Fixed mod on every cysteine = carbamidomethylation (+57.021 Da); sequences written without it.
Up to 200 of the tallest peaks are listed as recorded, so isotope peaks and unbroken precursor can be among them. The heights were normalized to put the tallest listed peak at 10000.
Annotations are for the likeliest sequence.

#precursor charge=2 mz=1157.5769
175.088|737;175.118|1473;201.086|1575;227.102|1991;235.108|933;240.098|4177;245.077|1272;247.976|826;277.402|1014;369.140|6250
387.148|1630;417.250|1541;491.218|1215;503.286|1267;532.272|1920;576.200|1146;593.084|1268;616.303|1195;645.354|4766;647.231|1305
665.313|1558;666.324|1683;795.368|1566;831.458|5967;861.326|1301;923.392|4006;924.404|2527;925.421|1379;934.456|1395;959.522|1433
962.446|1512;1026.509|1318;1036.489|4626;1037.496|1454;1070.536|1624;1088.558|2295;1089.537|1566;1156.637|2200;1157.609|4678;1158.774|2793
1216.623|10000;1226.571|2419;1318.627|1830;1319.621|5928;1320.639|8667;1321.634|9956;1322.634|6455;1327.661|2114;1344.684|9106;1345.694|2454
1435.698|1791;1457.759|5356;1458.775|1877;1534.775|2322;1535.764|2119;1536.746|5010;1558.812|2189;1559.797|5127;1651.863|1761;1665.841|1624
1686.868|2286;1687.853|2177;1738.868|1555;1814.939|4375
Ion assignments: 175.118: y1; 417.250: y3; 532.272: y4; 645.354: y5; 831.458: y7; 959.522: y8; 1088.558: y9; 1216.623: y10; 1344.684: y11; 1457.759: y12; 1558.812: y13; 1686.868: y14; 1814.939: y15; 387.148: b3; 1070.536: y9-H2O; 1327.661: y11-NH3; 240.098: b2-H2O; 369.140: b3-H2O; 245.077: int DQ(deam); 1345.694: y11 isotope; 1458.775: y12 isotope
Best match: EQELQQTLQQEQSVLDQ(deam)LR - 0.99
Chemical formula: C96H160N28O38; Calculated monoisotopic mass: 2313.1448 Da; Backbone bonds with an ion: 14 of 18; Protein: Plectin (PLEC, Q15149); Location: 2199-2217; Protein's organism: Homo sapiens; Observed mass: 2313.139 Da

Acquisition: The analysed material came from Homo sapiens. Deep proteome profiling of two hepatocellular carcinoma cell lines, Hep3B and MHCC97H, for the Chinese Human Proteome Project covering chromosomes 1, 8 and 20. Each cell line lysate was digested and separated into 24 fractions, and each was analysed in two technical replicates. Sample details: run type: fraction series; strain: MHCC97H; material: cells; health: hepatocellular carcinoma; method: Q Exactive, data-dependent LC-MS/MS; fraction: fraction 22. Ions fragmented via HCD.